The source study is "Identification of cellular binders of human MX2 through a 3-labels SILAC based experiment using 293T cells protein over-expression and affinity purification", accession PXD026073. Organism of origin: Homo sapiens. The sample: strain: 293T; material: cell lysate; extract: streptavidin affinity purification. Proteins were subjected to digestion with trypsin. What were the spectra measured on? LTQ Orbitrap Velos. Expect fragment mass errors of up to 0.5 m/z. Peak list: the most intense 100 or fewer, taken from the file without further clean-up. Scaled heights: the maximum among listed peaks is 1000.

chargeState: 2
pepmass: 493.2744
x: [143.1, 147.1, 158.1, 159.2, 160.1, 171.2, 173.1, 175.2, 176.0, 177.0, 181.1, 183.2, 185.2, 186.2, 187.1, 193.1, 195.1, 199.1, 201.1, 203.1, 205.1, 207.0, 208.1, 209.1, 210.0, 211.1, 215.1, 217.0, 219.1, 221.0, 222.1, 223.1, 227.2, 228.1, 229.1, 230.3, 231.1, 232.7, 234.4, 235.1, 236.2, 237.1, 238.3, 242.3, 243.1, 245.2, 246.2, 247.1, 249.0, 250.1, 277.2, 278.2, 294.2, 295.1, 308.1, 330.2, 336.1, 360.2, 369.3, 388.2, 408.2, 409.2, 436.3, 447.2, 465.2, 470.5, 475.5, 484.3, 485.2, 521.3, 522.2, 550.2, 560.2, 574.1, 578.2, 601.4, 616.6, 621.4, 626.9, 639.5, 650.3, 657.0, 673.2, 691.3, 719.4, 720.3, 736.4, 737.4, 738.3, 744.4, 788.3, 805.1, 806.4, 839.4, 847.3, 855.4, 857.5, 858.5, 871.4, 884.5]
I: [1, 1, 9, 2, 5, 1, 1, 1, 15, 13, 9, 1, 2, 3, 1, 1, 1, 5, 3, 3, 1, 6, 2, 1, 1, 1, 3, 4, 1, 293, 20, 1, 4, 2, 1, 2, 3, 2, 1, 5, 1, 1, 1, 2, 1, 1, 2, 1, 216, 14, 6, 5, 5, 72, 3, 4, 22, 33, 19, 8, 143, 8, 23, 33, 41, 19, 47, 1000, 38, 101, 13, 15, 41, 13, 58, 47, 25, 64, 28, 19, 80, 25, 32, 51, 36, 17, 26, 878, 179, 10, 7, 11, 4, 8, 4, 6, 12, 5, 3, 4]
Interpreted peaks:
221.0 a(2)
249.0 b(2)
295.1 y(2)
336.1 b(3)
360.2 y(6)-18^2
408.2 y(3)
409.2 y(3)+i
447.2 b(4)-18
465.2 b(4)
484.3 p-18^2
521.3 y(4)
522.2 y(4)+i
560.2 b(5)-18
578.2 b(5)
650.3 y(5)
673.2 b(6)-18
691.3 b(6)
719.4 y(6)-18
720.3 y(6)-18+i
737.4 y(6)
738.3 y(6)+i
Likeliest peptide: TFSEILNR[Label:13C(6)]
Probability: 99%
Elemental formula: C37[13C]6H70N12O14 | Theoretical neutral mass: 984.5336 Da | Mass error: +0.7 ppm | Bonds covered: 5 of 7 | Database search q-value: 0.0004 | Protein: Cytoplasmic dynein 1 heavy chain 1 (DYNC1H1, Q14204) | Residues: 873-880 | Organism: Homo sapiens | Precursor neutral mass: 984.534 Da | Order taken from the database: T1-F2, N7-R8